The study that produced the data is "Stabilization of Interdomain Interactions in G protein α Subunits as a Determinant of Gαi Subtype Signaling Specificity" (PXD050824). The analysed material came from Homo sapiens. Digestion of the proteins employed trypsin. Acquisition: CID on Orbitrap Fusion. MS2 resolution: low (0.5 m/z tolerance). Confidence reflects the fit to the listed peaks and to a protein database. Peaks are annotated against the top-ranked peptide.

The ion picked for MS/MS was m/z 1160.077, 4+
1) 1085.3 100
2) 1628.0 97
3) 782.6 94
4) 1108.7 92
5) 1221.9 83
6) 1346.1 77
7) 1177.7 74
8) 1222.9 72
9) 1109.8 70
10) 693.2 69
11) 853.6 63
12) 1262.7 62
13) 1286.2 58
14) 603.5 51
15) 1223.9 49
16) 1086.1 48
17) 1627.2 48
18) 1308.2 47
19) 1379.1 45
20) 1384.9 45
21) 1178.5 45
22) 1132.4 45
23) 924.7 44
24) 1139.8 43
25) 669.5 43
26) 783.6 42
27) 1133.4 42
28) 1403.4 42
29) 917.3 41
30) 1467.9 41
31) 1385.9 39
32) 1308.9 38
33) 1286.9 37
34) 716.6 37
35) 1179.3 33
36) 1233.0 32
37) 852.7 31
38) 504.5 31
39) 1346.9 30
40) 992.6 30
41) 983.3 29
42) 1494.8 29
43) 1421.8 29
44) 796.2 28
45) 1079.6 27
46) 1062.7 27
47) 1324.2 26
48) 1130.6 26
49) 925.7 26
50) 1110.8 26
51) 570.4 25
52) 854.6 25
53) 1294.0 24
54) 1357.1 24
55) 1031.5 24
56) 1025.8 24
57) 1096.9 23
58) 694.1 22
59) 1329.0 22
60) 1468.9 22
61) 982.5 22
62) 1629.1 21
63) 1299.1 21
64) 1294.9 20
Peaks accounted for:
1085.3 → b26^3
782.6 → b6
1221.9 → y9
1346.1 → y20^2 or b33^3
1222.9 → y9+i
693.2 → y10^2
853.6 → y5
1262.7 → b31^3
603.5 → y3
1627.2 → b26^2
1308.2 → b32^3
1384.9 → y10
924.7 → y6
1139.8 → b27^3
669.5 → b5
783.6 → b6+i
1385.9 → y10+i
716.6 → y4
504.5 → y2
992.6 → b24^3
1421.8 → b35^3
925.7 → y6+i
570.4 → b4
854.6 → y5+i
1357.1 → y32^3
1031.5 → b17^2
1025.8 → y15^2
1096.9 → b18^2
Call: [TMT6plex]-LGGIVLPN[Deamidated]DGQC[Carbamidomethyl]HLENNMYTMSHYYDYPSIAHLVQK[TMT6plex] (25%); or [TMT6plex]-LGGIVLPNDGQC[Carbamidomethyl]HLENN[Deamidated]MYTMSHYYDYPSIAHLVQK[TMT6plex] (25%); or [TMT6plex]-LGGIVLPNDGQC[Carbamidomethyl]HLEN[Deamidated]NMYTMSHYYDYPSIAHLVQK[TMT6plex] (20%); or [TMT6plex]-LGGIVLPNDGQC[Carbamidomethyl]HLENNMYTMSHYYDYPSIAHLVQK[TMT6plex] selected as M+1 (15%)
Protein: Integrin beta-1 (ITGB1, P05556)
Position in protein: 290-325
Neutral mass: 4636.279 Da